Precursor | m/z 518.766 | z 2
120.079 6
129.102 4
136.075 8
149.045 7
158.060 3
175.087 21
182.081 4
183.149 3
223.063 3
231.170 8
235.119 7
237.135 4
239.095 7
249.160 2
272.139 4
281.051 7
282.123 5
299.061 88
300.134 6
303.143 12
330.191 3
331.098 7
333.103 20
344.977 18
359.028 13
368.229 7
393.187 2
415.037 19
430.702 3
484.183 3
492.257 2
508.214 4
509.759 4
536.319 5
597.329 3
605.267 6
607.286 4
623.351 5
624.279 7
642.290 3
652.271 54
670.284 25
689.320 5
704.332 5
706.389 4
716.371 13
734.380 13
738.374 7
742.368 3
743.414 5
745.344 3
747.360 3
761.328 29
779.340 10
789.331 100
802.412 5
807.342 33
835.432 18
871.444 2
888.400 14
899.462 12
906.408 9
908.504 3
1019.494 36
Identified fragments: 303.143 y2, 689.320 y6, 802.412 y7, 899.462 y8, 235.119 b2, 734.380 b7, 871.444 b8, 330.191 b3-H2O, 716.371 b7-H2O, 706.389 a7, 509.759 precursor-H2O++, 120.079 imm(F)
Plausible peptides:
#1 HPLSDLAHF (90%)
Calculated mass: 1035.5138 Da | Matched intensity: 11% | Cleavages seen: 5 of 8 | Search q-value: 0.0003 | From protein: Acyl-CoA dehydrogenase family member 11 (ACAD11, Q709F0) | Organism: Homo sapiens | Measured neutral mass: 1035.517 Da

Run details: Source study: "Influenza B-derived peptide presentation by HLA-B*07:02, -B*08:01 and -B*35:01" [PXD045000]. Species sampled: Homo sapiens. Sample preparation did not include digestion with a protease. Tandem mass spectra were obtained on Q Exactive.